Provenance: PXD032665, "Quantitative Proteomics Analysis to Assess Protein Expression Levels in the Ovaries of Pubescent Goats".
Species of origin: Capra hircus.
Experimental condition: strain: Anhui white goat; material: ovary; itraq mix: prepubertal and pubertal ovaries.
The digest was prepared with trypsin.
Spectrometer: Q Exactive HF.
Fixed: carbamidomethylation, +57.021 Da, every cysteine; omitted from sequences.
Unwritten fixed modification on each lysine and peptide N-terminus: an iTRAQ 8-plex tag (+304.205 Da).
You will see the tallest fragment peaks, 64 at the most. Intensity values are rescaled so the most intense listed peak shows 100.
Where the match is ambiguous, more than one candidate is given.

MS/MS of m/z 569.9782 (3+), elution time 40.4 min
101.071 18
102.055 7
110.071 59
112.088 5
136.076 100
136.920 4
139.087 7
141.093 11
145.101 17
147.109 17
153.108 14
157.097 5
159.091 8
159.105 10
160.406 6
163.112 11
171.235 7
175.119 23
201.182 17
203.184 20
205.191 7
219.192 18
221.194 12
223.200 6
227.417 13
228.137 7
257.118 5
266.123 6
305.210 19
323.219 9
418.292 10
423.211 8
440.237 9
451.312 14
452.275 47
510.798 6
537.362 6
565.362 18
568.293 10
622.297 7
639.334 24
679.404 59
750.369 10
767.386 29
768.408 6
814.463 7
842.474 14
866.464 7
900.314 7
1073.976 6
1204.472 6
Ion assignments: 175.119 = y1 +R, 440.237 = y3 +HQ, 568.293 = y4 +Q, 639.334 = y5 +A, 767.386 = y6 +Q, 866.464 = y7 +V, 452.275 = b1 +F, 565.362 = b2 +L, 679.404 = b3 +N, 842.474 = b4 +Y, 423.211 = y3-NH3, 622.297 = y5-NH3, 750.369 = y6-NH3, 537.362 = a2, 266.123 = int(QH), 101.071 = imm(Q), 110.071 = imm(H), 112.088 = imm(R-NH3), 136.076 = imm(Y), 305.210 = tag ion
Ranking:
- FLNYVQAQHQR, 99%
Modifications: only the fixed ones
Calculated monoisotopic mass: 1706.9159 Da
Error: -1.9 ppm
Explained intensity: 62%
Backbone bonds with an ion: 9 of 10
Protein: 2-methoxy-6-polyprenyl-1,4-benzoquinol methylase, mitochondrial (COQ5, A0A452F991)
Position in protein: 124-134
Precursor neutral mass: 1706.913 Da
Stretches of unproven order: H9-Q10